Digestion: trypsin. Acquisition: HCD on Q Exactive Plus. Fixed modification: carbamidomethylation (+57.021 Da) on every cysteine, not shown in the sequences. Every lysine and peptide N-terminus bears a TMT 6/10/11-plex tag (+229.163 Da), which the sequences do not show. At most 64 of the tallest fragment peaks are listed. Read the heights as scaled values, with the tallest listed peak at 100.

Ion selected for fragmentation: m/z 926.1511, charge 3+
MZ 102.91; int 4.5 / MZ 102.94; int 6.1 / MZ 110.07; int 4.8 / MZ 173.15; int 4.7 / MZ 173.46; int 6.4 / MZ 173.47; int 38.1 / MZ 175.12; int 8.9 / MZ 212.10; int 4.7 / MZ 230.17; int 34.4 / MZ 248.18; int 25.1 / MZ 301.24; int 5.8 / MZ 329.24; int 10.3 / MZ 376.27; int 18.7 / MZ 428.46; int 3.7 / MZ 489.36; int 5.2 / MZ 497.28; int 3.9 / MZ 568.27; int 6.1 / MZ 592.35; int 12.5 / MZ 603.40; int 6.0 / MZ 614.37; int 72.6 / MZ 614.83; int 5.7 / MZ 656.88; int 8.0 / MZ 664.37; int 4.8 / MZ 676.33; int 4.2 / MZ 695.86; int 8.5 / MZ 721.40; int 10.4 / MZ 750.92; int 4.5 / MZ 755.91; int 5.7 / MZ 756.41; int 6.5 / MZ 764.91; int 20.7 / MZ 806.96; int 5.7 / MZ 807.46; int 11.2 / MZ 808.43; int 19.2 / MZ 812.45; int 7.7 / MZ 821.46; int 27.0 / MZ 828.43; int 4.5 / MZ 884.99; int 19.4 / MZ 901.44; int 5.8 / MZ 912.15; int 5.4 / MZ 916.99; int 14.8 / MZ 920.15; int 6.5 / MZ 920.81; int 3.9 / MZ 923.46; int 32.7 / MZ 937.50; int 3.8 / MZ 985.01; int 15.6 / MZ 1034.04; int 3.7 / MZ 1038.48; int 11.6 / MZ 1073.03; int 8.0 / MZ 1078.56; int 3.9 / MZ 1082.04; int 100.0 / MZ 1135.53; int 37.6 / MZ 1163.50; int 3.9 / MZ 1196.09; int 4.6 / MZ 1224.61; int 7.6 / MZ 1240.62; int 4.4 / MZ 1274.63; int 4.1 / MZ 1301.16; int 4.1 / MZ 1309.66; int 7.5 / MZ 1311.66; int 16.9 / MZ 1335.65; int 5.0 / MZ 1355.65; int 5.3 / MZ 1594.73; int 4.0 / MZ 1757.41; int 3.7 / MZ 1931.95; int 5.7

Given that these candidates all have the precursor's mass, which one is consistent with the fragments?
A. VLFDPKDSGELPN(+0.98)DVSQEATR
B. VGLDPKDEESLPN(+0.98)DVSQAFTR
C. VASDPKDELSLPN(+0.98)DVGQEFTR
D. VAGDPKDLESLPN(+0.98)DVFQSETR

B, that is, VGLDPKDEESLPN(+0.98)DVSQAFTR. Matches (b and y ions) = 3 for A, 18 for B, 5 for C and 3 for D.

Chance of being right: 99%
Peaks accounted for:
| m/z | ion |
|---|---|
| 175.12 | y1 |
| 808.43 | y7 |
| 923.46 | y8 |
| 1038.48 | y9 |
| 1135.53 | y10 |
| 568.27 | y10(2+) |
| 1335.65 | y12 |
| 1082.04 | y17(2+) |
| 1196.09 | y19(2+) |
| 1224.61 | y20(2+) |
| 329.24 | b1 |
| 614.37 | b4 |
| 592.35 | b7(2+) |
| 656.88 | b8(2+) |
| 721.40 | b9(2+) |
| 764.91 | b10(2+) |
| 821.46 | b11(2+) |
| 985.01 | b14(2+) |
| 1073.03 | y17-H2O(2+) |
| 755.91 | b10-H2O(2+) |
| 812.45 | b11-H2O(2+) |
| 301.24 | a1 |
| 920.15 | precursor-H2O(3+) |
| 828.43 | internal PKDEE |
| 230.17 | cleaved tag |
| 756.41 | b10-H2O(2+) M+1 |